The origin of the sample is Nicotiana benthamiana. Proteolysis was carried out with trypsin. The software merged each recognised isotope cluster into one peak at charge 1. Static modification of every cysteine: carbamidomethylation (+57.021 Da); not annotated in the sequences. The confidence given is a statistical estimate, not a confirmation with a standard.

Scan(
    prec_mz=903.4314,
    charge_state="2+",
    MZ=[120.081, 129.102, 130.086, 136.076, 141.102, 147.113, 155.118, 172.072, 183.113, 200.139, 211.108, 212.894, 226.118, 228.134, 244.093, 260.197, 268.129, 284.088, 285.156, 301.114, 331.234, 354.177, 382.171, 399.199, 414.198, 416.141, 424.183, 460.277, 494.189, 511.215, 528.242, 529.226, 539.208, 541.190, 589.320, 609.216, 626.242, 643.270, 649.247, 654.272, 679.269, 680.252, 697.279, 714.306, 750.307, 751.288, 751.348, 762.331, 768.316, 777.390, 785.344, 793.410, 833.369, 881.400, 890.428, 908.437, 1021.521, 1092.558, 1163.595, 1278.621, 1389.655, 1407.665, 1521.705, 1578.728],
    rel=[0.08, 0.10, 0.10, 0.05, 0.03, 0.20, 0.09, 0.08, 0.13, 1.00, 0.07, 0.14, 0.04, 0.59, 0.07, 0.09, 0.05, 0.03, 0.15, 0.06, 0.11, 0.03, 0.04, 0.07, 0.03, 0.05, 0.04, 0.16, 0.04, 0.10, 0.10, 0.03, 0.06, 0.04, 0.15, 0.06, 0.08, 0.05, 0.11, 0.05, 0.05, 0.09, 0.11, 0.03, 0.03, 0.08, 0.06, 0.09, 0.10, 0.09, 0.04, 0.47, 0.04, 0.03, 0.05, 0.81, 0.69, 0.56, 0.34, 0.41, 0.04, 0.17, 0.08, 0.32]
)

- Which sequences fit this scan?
  NLGNEDAAIDGFEEAIK (99%)

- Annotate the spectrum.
  200.139 is a2+, 908.437 is y8+, 1021.521 is y9+, 228.134 is b2+, 1092.558 is y10+, 793.410 is y7+, 1278.621 is y12+, 1163.595 is y11+, 1578.728 is y15+, 147.113 is y1+, 1407.665 is y13+, 460.277 is y4+, 285.156 is b3+, 589.320 is y5+, 331.234 is y3+, 697.279 is b7-NH3+, 528.242 is b5+, 768.316 is b8-NH3+, 130.086 is y1-NH3+, 129.102 is y1-H2O+, 511.215 is b5-NH3+, 260.197 is y2+, 1521.705 is y14+, 172.072 is int GN, 626.242 is b6-NH3+, 120.081 is imm(F), 244.093 is int NE, 399.199 is b4+, 211.108 is b2-NH3+, 301.114 is int GNE, 268.129 is b3-NH3+, 890.428 is y8-H2O+, 643.270 is b6+, 416.141 is int GNED, 382.171 is b4-NH3+, 1389.655 is y13-H2O+, 785.344 is b8+, 881.400 is b9-NH3+, 414.198 is int LGNE, 714.306 is b7+

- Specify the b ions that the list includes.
  b2, b3, b4, b5, b6, b7 and b8.